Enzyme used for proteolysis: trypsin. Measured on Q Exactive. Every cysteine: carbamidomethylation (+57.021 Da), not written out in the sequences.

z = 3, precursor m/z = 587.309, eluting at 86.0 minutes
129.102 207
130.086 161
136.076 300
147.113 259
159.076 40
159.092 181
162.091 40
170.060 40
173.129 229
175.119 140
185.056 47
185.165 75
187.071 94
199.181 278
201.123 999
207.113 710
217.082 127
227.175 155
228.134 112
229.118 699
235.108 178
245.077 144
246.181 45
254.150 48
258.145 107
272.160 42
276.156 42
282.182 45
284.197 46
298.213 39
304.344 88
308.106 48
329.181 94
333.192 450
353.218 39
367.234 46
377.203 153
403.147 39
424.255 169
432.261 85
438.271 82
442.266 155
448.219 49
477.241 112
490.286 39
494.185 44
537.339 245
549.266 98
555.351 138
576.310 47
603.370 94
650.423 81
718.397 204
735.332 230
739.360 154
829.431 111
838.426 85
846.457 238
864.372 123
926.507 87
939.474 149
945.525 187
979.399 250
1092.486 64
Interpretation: ILGTVALIDEGETDWK
Assignment confidence: near certain, 99%
Explained intensity: 35%
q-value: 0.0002
Measured neutral mass: 1758.905 Da
Order not shown by the fragments: T4-A6, G11-E12
Ions assigned: 147.113 [y1]; 333.192 [y2]; 448.219 [y3]; 549.266 [y4]; 735.332 [y6]; 864.372 [y7]; 979.399 [y8]; 1092.486 [y9]; 227.175 [b2]; 284.197 [b3]; 555.351 [b6]; 129.102 [y1-H2O]; 130.086 [y1-NH3]; 367.234 [b4-H2O]; 537.339 [b6-H2O]; 650.423 [b7-H2O]; 199.181 [a2]; 254.150 [int LGT-H2O]; 258.145 [int GTV]; 272.160 [int LGT]; 298.213 [int ALI]; 329.181 [int GTVA]; 403.147 [int GETD]; 159.092 [imm(W)]
Further peaks fit a co-eluting peptide: DLVQDLLTEK/2 at m/z 587.32, with 229.118 [b2]; 276.156 [y2]; 377.203 [y3]; 490.286 [y4]; 603.370 [y5]; 718.397 [y6]; 846.457 [y7]; 945.525 [y8]